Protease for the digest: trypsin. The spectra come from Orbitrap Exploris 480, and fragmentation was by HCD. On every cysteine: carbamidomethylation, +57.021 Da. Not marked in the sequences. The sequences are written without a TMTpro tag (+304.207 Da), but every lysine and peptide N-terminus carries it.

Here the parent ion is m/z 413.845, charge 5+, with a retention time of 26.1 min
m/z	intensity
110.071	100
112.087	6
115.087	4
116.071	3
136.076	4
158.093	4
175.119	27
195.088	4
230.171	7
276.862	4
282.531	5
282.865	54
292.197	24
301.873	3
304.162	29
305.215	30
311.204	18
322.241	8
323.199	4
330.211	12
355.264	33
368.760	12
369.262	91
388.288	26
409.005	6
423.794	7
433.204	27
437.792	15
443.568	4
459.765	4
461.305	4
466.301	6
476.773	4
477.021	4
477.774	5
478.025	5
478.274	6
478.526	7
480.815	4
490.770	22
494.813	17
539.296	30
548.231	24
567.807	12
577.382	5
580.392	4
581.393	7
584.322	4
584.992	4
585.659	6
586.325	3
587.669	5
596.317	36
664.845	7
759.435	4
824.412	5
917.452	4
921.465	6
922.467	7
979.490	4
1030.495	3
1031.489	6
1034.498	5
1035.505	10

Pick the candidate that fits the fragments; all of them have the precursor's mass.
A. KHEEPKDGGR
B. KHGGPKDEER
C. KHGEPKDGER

Option B: KHGGPKDEER. Matched ions (b and y): 7 for A, 17 for B and 11 for C.

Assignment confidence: 0.99
Matched peaks: 110.071 = immonium H | 112.087 = immonium R-NH3 | 158.093 = y1-NH3 | 175.119 = y1 | 195.088 = internal HG | 292.197 = b2^3 | 304.162 = y2 | 305.215 = tag ion | 311.204 = b3^3 | 330.211 = b4^3 | 369.262 = b1^2 | 433.204 = y3 | 437.792 = b2^2 | 443.568 = y9^3 | 466.301 = b3^2 | 490.770 = y5^2 | 494.813 = b4^2 | 539.296 = y6^2 | 548.231 = y4 | 567.807 = y7^2 | 596.317 = y8^2 | 664.845 = y9^2